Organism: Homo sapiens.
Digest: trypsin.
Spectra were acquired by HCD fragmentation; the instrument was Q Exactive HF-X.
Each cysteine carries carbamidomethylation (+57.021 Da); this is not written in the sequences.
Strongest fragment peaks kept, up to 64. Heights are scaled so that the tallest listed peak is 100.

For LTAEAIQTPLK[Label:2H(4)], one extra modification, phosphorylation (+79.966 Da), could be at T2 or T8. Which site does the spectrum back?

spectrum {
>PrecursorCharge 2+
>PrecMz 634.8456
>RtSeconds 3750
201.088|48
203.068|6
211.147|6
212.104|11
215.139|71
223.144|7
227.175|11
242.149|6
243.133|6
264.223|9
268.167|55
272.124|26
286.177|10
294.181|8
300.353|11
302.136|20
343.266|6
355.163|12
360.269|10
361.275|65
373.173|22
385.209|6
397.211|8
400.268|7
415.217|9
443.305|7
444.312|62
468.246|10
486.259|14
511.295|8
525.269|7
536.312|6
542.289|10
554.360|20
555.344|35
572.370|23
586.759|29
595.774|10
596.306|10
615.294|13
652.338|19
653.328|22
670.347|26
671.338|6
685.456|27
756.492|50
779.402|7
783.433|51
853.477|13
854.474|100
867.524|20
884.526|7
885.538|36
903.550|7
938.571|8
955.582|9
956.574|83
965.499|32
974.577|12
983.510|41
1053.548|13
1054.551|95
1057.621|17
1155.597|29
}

The site of modification is T8; the peptide is LTAEAIQT[Phospho]PLK[Label:2H(4)]. b2 at 215.139, y7 at 854.474 and y9 at 1054.551: consistent with T8, not with T2.

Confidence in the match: near certain, 99%
Annotation: 201.088: internal AE | 215.139: b2 | 242.149: internal IQ | 264.223: y2 | 268.167: b3-H2O | 272.124: internal AEA | 286.177: b3 | 302.136: internal TAE | 343.266: y3-H2O | 361.275: y3 | 373.173: internal TAEA | 385.209: internal AEAI | 397.211: b4-H2O | 415.217: b4 | 444.312: y4-H3PO4 | 468.246: b5-H2O | 486.259: b5 | 542.289: y4 | 572.370: y5-H3PO4 | 652.338: y5-H2O | 653.328: y5-NH3 | 670.347: y5 | 685.456: y6-H3PO4 | 756.492: y7-H3PO4 | 783.433: y6 | 854.474: y7 | 885.538: y8-H3PO4 | 956.574: y9-H3PO4 | 965.499: y8-H2O | 983.510: y8 | 1054.551: y9 | 1057.621: y10-H3PO4 | 1155.597: y10